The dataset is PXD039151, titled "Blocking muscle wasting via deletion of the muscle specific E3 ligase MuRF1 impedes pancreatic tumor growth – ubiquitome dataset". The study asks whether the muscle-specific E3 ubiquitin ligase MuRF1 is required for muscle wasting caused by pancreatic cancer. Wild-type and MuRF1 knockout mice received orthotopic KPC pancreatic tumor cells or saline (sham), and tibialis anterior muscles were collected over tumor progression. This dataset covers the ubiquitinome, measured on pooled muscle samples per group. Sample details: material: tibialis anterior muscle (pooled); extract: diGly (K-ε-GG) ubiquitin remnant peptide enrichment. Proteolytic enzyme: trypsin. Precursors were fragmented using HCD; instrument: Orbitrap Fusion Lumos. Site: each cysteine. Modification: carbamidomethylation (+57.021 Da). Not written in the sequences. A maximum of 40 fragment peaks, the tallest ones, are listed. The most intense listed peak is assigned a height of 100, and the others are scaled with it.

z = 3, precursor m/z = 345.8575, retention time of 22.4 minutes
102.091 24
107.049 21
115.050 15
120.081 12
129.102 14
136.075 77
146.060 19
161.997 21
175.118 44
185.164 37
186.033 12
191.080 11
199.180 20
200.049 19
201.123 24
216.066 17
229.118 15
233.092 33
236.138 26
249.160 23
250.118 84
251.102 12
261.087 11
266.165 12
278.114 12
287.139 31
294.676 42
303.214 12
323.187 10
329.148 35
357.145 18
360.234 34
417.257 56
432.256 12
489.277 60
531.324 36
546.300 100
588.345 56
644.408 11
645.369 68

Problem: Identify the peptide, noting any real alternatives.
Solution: NYIVEK(gg)R (firm)

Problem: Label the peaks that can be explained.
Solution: y1+ (175.118) | y2+ (417.257) | y3+ (546.300) | y4+ (645.369) | y4++ (323.187) | b2+ (278.114) | b2-NH3+ (261.087) | a2+ (250.118) | immonium Y (136.075)

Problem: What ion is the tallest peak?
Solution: mz=546.300; ion=y3+; description=the last 3 residues (EKR), charge 1+

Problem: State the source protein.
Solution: Titin (Ttn, A2ASS6), residues 15906 to 15912 (shared; other genes: 1).

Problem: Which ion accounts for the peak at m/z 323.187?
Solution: mz=323.187; ion=y4++; description=the last 4 residues (VEKR), charge 2+

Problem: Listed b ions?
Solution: b2.